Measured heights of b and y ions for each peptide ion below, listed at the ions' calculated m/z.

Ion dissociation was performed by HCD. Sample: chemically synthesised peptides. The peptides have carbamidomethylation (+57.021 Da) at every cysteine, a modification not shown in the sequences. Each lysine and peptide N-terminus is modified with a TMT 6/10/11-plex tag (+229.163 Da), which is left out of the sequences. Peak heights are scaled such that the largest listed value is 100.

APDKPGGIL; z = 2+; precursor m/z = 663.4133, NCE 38
301.2073	100	b1
302.2074	13	y3
398.2601	2	b2
435.7761	27	b4^2
456.2816	11	y5
484.3025	2	b5^2
512.8132	6	b6^2
513.2870	58	b3
541.3240	24	b7^2
597.8660	15	b8^2
813.5396	24	y6
928.5665	2	y7
1025.6193	29	y8

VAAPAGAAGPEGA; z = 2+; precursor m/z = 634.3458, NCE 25
329.2386	3	b1
373.1718	64	y4
400.2757	3	b2
430.1932	52	y5
471.3128	22	b3
501.2303	23	y6
572.2675	3	y7
629.2889	3	y8
639.4027	12	b5
696.4242	13	b6
767.4613	53	b7
797.3788	4	y10
838.4984	87	b8
895.5199	100	b9

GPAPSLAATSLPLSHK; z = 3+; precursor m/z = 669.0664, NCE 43
257.1710	26	y2^2
287.1917	9	b1
300.6870	31	y3^2
357.2290	9	y4^2
376.2757	100	y1
384.2444	3	b2
405.7554	24	y5^2
455.2816	61	b3
462.2974	2	y6^2
513.3347	45	y2
552.3343	2	b4
600.3667	56	y3
639.3663	74	b5
713.4507	14	y4
752.4504	44	b6
810.5035	56	y5
823.4875	30	b7
894.5247	14	b8
923.5876	3	y6
995.5723	6	b9
1010.6196	3	y7
1082.6044	7	b10
1111.6672	1	y8
1195.6884	1	b11

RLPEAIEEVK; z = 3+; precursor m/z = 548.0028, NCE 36
193.6393	11	b1^2
238.1757	5	y2^2
250.1813	3	b2^2
298.7077	2	b3^2
363.2290	55	b4^2
367.2183	2	y4^2
376.2757	100	y1
386.2713	9	b1
398.7476	57	b5^2
455.2896	36	b6^2
475.3441	64	y2
499.3554	4	b2
519.8109	64	b7^2
572.3266	1	y8^2
584.3322	64	b8^2
604.3867	62	y3
633.8664	14	b9^2
725.4507	19	b4
733.4293	77	y4
796.4879	26	b5
846.5134	15	y5
909.5719	10	b6
917.5505	15	y6
1038.6145	9	b7
1046.5931	2	y7
1143.6459	5	y8
1167.6571	14	b8
1266.7255	3	b9

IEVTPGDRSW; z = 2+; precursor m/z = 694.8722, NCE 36
205.0972	32	y1
292.1292	20	y2
343.2543	55	b1
359.1694	1	y6^2
448.2303	88	y3
472.2969	100	b2
549.3113	45	b8^2
563.2573	3	y4
571.3653	67	b3
620.2787	3	y5
672.4130	87	b4
717.3315	37	y6
818.3792	16	y7
826.4872	12	b6
917.4476	30	y8
941.5141	31	b7
1046.4901	47	y9

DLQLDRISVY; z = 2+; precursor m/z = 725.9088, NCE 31
182.0812	10	y1
281.1496	8	y2
345.1971	56	b1
458.2812	21	b2
485.7796	51	b6^2
542.3217	10	b7^2
585.8376	59	b8^2
586.3398	64	b3
635.3718	90	b9^2
637.3668	95	y5
699.4238	31	b4
752.3937	10	y6
814.4508	100	b5
865.4778	15	y7
970.5519	3	b6
993.5364	23	y8
1083.6360	3	b7
1106.6205	72	y9
1170.6680	5	b8

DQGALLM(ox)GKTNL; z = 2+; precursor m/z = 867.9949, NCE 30
345.1971	70	b1
347.1925	1	y3
473.2557	30	b2
530.2772	15	b3
601.3143	40	b4
694.9022	30	b9^2
704.4504	7	y4
714.3984	49	b5
745.4261	19	b10^2
761.4719	32	y5
802.4475	36	b11^2
827.4824	100	b6
908.5073	12	y6
974.5178	8	b7
1021.5913	10	y7
1031.5393	1	b8
1134.6754	5	y8
1205.7125	1	y9
1262.7340	4	y10
1390.7926	7	y11